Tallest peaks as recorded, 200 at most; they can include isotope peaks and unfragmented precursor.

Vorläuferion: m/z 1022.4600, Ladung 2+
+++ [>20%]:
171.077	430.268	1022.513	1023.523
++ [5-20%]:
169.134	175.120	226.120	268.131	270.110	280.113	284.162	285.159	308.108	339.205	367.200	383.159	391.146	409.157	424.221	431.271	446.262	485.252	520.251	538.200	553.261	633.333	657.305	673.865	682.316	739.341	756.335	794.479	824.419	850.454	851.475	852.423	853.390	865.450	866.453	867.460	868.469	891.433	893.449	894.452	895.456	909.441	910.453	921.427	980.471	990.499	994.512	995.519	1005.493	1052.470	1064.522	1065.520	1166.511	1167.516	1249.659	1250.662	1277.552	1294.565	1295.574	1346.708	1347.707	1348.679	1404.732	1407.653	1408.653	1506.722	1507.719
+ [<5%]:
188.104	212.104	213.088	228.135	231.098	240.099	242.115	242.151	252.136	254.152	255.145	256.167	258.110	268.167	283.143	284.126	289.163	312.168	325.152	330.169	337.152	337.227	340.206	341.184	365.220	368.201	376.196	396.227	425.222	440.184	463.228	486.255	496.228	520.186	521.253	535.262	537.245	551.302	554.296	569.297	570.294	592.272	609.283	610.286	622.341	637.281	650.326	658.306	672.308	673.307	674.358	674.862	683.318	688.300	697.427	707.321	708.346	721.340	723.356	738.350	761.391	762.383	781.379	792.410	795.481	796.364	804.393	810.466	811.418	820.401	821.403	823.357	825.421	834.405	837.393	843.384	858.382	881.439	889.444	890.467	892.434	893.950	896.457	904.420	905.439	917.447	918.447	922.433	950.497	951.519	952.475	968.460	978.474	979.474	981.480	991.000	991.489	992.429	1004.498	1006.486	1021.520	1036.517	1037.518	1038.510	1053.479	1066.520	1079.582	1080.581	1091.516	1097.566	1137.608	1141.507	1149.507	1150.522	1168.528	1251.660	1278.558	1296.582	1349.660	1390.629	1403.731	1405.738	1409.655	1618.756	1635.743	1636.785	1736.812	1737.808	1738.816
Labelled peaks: 175.12 is y1, 280.11 is a2, 289.16 is y2, 308.11 is b2, 330.17 is int(TEV), 376.20 is y3, 391.15 is b3-H2O, 409.16 is b3, 463.23 is y4, 520.19 is b4-H2O, 520.25 is y5, 521.25 is y5+i, 538.20 is b4, 633.33 is y6, 761.39 is y7, 921.43 is y8, 922.43 is y8+i, 1052.47 is y9, 1053.48 is y9+i, 1166.51 is y10, 1167.52 is y10+i, 1168.53 is y10+2i, 1277.55 is y11-NH3, 1278.56 is y11-NH3+i, 1294.57 is y11, 1295.57 is y11+i, 1296.58 is y11+2i, 1390.63 is y12-NH3, 1407.65 is y12, 1408.65 is y12+i, 1409.66 is y12+2i, 1506.72 is y13, 1507.72 is y13+i, 1736.81 is y15, 1737.81 is y15+i, 1738.82 is y15+2i
Sequence: C[Carbamidomethyl]FTEVLQNMC[Carbamidomethyl]QIGSSNR, probability 99%
Molecular formula: C82H134N26O29S3
Calculated monoisotopic mass: 2042.8972 Da
Intensity explained: 20%
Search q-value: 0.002
Termini: one end was not made by the enzyme
Order not fixed by the main ion series: C1-F2

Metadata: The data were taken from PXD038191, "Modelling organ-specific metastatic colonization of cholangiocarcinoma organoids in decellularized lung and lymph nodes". The analysed material came from Homo sapiens. Decellularized human lung and lymph node extracellular matrix scaffolds were profiled by proteomics to define tissue-specific ECM composition. The scaffolds serve as a model of metastatic colonization by cholangiocarcinoma organoids. This deposit covers the decellularized tissue samples, label-free. The sample: material: decellularized lung tissue. Peptides were generated by digestion with trypsin. MS/MS on Orbitrap Fusion Lumos, fragmentation by HCD.